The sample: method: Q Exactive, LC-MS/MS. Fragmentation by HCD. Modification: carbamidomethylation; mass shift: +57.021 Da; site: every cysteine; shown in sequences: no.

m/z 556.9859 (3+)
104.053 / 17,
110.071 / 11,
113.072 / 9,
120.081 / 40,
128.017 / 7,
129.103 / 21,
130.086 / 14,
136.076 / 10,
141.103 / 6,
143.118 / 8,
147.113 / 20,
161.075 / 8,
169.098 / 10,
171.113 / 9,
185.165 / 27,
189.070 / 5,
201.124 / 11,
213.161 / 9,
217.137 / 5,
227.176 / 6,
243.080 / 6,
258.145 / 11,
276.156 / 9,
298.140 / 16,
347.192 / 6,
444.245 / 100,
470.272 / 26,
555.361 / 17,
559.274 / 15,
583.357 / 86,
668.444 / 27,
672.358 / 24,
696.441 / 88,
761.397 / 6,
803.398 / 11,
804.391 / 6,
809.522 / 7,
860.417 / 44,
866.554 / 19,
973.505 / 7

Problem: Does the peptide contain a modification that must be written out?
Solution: No modifications to list.

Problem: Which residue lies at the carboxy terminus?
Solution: Residue: lysine (K).

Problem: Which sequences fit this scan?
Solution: RELAILLGMLDPAEK
Confidence: secure, 99%
Other possibilities: none close

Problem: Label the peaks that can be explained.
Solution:
  104.053 immonium M
  129.103 y1-H2O
  130.086 y1-NH3
  141.103 internal PA-CO
  143.118 internal LG-CO
  147.113 y1
  161.075 internal GM-CO
  169.098 internal PA
  171.113 internal LG
  189.070 internal GM
  227.176 internal IL
  258.145 y2-H2O
  276.156 y2
  298.140 internal PAE
  347.192 y3
  444.245 y4
  470.272 b4
  555.361 a5
  559.274 y5
  583.357 b5
  668.444 a6
  672.358 y6
  696.441 b6
  803.398 y7
  809.522 b7
  860.417 y8
  866.554 b8
  973.505 y9

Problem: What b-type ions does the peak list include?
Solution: b4, b5, b6, b7 and b8.

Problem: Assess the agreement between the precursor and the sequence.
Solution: Calculated m/z: 556.9833; error: +4.7 ppm.

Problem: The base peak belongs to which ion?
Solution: m/z 444.245, ion y4, the last 4 residues (PAEK), charge 1+.